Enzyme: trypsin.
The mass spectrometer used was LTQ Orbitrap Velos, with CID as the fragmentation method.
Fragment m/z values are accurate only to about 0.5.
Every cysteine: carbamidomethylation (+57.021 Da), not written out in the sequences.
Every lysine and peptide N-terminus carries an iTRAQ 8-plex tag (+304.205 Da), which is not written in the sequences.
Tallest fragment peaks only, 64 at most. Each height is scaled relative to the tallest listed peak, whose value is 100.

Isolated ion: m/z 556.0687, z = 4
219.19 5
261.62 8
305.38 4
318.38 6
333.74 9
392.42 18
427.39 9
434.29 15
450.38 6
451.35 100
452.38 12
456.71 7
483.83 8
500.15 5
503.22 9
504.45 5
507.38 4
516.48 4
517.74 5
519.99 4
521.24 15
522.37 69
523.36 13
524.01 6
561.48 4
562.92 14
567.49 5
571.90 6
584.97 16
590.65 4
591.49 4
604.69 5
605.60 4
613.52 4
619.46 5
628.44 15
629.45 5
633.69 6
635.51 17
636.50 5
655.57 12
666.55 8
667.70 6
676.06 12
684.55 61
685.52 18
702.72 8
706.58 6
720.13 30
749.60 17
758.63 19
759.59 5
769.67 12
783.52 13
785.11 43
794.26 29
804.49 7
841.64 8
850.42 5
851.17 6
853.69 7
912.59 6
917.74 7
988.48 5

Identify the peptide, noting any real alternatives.
#1 ESYVETELIFALAK (99%)

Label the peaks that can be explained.
y2²⁺ or b2²⁺ = 261.62, b4²⁺ = 392.42, y5²⁺ = 427.39, b1 = 434.29, y1 = 451.35, y1 M+1 = 452.38, y6²⁺ = 483.83, b2-H2O = 503.22, b2 = 521.24, y2 = 522.37, y2 M+1 = 523.36, b7-H2O²⁺ = 562.92, b7²⁺ = 571.90, b8²⁺ = 628.44, y3 = 635.51, y3 M+1 = 636.50, y9²⁺ = 655.57, b9-H2O²⁺ = 676.06, b3 or b9²⁺ = 684.55, y4 = 706.58, y10²⁺ = 720.13, b10-H2O²⁺ = 749.60, b10²⁺ = 758.63, y11²⁺ = 769.67, b4 = 783.52, b11-H2O²⁺ = 785.11, b11²⁺ = 794.26, y12²⁺ = 851.17, y5 = 853.69, b5 = 912.59

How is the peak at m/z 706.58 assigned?
The signal at m/z 706.58 is annotated y4: the last 4 residues (ALAK), charge 1+.

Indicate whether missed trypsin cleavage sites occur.
Missed sites: 0.

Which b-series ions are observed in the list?
b1, b2, b4, b5, b7, b8, b10 and b11.